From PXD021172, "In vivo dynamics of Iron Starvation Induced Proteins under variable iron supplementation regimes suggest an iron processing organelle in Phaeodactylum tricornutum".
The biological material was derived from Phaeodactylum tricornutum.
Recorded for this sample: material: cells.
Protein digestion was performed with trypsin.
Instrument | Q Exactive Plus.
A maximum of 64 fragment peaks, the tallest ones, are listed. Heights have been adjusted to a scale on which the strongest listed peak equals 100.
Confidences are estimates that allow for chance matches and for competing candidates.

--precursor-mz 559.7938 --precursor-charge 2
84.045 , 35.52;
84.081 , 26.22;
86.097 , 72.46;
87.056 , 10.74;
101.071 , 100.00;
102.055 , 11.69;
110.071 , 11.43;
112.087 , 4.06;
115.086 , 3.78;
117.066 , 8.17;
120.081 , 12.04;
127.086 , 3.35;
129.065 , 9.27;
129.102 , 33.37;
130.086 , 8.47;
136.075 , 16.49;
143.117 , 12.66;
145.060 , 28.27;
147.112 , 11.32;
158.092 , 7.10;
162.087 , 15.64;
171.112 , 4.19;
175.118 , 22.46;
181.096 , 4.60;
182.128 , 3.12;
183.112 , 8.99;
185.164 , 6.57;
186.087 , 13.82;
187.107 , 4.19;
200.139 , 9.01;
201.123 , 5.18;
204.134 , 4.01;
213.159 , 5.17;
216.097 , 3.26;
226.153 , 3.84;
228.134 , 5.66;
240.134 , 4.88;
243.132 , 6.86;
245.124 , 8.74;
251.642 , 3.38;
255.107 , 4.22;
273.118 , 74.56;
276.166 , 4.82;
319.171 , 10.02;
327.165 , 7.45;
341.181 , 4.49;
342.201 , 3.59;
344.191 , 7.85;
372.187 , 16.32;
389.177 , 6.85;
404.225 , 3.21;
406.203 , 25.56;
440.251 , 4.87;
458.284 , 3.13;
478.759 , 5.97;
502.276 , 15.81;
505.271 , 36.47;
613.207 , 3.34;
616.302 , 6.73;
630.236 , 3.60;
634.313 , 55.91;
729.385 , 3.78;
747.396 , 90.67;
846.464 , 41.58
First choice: SGQVLEVSGSR
Confidence: secure
Mods: none; From protein: Vacuolar proton pump subunit B (PHATRDRAFT_24978, B7FQQ8); Species: Phaeodactylum tricornutum; Neutral mass: 1117.573 Da; Stretches of unproven order: S1-G2, G9-S10
Fragment assignments: 101.071 is Q immonium, 747.396 is y7, 273.118 is b3, 86.097 is L/I immonium, 634.313 is y6, 846.464 is y8, 505.271 is y5, 84.045 is E-H2O immonium, 145.060 is b2, 406.203 is y4, 175.118 is y1, 372.187 is b4, 186.087 is internal GQ, 102.055 is E immonium, 319.171 is y3, 200.139 is internal QV-CO, 245.124 is a3, 117.066 is a2, 344.191 is a4, 158.092 is y1-NH3, 243.132 is internal LE, 389.177 is y4-NH3, 616.302 is y6-H2O, 185.164 is internal VL-CO, 478.759 is y9-H2O^2, 228.134 is internal QV, 213.159 is internal VL, 255.107 is b3-H2O, 187.107 is internal VS, 112.087 is R-NH3 immonium, 729.385 is y7-H2O, 342.201 is internal VLE